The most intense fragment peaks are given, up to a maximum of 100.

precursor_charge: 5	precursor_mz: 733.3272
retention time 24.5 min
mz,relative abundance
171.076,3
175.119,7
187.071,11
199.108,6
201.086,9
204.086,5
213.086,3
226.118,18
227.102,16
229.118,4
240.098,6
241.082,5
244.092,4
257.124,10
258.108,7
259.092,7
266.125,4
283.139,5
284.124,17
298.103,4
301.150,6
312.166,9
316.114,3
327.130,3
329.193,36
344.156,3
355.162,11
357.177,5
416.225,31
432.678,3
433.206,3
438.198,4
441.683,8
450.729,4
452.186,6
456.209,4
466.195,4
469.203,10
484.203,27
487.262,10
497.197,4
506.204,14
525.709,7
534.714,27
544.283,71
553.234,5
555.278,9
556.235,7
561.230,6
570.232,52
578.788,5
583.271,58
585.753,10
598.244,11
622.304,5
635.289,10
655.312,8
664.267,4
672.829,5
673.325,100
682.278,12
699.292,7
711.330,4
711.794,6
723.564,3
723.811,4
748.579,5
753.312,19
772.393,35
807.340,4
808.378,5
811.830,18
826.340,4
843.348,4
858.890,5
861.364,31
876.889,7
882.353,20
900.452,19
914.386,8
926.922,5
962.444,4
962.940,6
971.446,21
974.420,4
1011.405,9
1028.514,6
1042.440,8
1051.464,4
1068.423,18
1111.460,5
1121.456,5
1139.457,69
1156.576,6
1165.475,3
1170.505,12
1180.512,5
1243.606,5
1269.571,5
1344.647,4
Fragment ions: [(175.119, "y_1"), (329.193, "y_3"), (416.225, "y_4"), (487.262, "y_5"), (544.283, "y_6"), (673.325, "y_7"), (772.393, "y_8"), (900.452, "y_9"), (450.729, "y_9(2+)"), (1028.514, "y_10"), (1156.576, "y_12"), (578.788, "y_12(2+)"), (1243.606, "y_13"), (622.304, "y_13(2+)"), (1344.647, "y_14"), (672.829, "y_14(2+)"), (858.890, "y_18(2+)"), (971.446, "y_20(2+)"), (266.125, "b_3"), (452.186, "b_5"), (553.234, "b_6"), (682.278, "b_7"), (753.312, "b_8"), (882.353, "b_9"), (441.683, "b_9(2+)"), (1011.405, "b_10"), (506.204, "b_10(2+)"), (1068.423, "b_11"), (534.714, "b_11(2+)"), (1139.457, "b_12"), (570.232, "b_12(2+)"), (711.794, "b_15(2+)"), (811.830, "b_17(2+)"), (861.364, "b_18(2+)"), (312.166, "y_3-NH3"), (655.312, "y_7-H2O"), (962.444, "y_20-H2O(2+)"), (962.940, "y_20-NH3(2+)"), (664.267, "b_7-H2O"), (432.678, "b_9-H2O(2+)"), (497.197, "b_10-H2O(2+)"), (525.709, "b_11-H2O(2+)"), (1121.456, "b_12-H2O"), (561.230, "b_12-H2O(2+)"), (1111.460, "a_12"), (187.071, "internal-GE"), (199.108, "internal-PE-CO"), (201.086, "internal-EA"), (226.118, "internal-PQ"), (227.102, "internal-PE"), (229.118, "internal-EV"), (240.098, "internal-EGA-H2O"), (241.082, "internal-EE-H2O"), (244.092, "internal-GGE"), (257.124, "internal-QQ"), (258.108, "internal-EGA"), (259.092, "internal-EE"), (283.139, "internal-PQG"), (284.124, "internal-PEG"), (298.103, "internal-EEG-H2O"), (316.114, "internal-EEG"), (344.156, "internal-SGAQ"), (355.162, "internal-EGAP"), (357.177, "internal-QVE"), (469.203, "internal-PQGGE"), (484.203, "internal-PEGAE"), (583.271, "internal-PEGAEV"), (598.244, "internal-PQGGEE")]
Proposed peptide: GAHGETEAEEGAPEGAEVPQGGEETSGAQQVEGASPGR (0.99)
Mods: none | Error: -0.1 ppm | Bonds covered: 25 of 37 | Precursor neutral mass: 3661.600 Da | Order not fixed by the main ion series: G1-H3, G4-E5, P13-G15, A16-E17, P19-Q20, G21-E24, G27-A28, P36-G37

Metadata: The protein sample was treated with trypsin for digestion. How were the ions fragmented? By HCD.